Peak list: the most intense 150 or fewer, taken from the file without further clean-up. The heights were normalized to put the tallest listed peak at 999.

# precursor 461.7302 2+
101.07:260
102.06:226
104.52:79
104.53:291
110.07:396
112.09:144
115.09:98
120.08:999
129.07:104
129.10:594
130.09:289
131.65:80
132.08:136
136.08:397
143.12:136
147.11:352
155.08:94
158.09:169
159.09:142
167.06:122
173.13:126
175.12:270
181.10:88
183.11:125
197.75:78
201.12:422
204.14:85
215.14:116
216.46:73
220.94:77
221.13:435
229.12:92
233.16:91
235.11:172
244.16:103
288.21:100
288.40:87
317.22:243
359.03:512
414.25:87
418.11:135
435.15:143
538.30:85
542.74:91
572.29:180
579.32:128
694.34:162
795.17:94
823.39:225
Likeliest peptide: VEDFDGLK (confidence 98%)
Molecular formula: C41H63N9O15 | Theoretical neutral mass: 921.4444 Da | Cleavages seen: 5 of 7 | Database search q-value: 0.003 | Observed mass: 921.446 Da | Order taken from the database: F4-D5, G6-L7
Peak identities: [(102.06, "imm(E)"), (120.08, "imm(F)"), (129.10, "y1-H2O+"), (130.09, "y1-NH3+"), (147.11, "y1+"), (201.12, "a2+"), (229.12, "b2+"), (317.22, "y3+"), (435.15, "DFDG internal"), (579.32, "y5+"), (694.34, "y6+"), (823.39, "y7+")]

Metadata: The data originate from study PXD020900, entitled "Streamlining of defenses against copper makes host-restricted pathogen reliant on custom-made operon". The sample derives from Bordetella bronchiseptica. Recorded for this sample: material: cells; medium: Stainer-Scholte medium. The digestion used trypsin. The mass spectrometer was Q Exactive.